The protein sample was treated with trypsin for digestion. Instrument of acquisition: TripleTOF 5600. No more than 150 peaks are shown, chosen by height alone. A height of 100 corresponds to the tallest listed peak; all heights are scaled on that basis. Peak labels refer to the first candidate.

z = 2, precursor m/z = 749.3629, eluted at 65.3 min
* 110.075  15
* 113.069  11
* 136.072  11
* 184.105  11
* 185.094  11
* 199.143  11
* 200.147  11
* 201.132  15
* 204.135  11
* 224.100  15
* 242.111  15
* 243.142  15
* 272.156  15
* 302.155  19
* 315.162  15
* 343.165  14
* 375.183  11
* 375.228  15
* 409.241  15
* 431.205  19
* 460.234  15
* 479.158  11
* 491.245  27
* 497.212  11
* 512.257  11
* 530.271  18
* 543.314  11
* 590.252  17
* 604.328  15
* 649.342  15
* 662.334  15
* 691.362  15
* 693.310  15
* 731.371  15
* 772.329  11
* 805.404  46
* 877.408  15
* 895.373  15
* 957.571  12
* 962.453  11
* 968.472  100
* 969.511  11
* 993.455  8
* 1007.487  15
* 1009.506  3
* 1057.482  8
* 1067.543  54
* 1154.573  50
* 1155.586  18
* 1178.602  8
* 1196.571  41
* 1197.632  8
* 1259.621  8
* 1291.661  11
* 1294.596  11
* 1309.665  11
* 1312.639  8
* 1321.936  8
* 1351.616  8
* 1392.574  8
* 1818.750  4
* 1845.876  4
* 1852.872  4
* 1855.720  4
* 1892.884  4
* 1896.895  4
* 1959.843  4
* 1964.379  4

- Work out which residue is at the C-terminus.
  K (lysine).

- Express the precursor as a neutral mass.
  Subtract 1.00728 from the m/z and multiply the result by 2: 1496.711 Da.

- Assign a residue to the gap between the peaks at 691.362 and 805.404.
  The observed gap, 114.042, agrees with the residue mass of asparagine (N), 114.043.

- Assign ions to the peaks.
  y2 (204.135), y5 (491.245), y6 (604.328), y7 (691.362), y8 (805.404), y9 (968.472), y10 (1067.543), y11 (1196.571), y12 (1309.665), b3 (302.155), b5 (530.271), b9 (1007.487), b12 (1294.596), b13 (1351.616), y3-H2O (315.162), y12-H2O (1291.661), b5-H2O (512.257)

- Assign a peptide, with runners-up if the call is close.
  - GMLEVYNSLSAEGK: 0.99

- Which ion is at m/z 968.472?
  That peak, m/z 968.472, is y9: the last 9 residues (YNSLSAEGK), charge 1+.

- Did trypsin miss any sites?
  It has none.

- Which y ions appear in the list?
  y2, y5, y6, y7, y8, y9, y10, y11 and y12.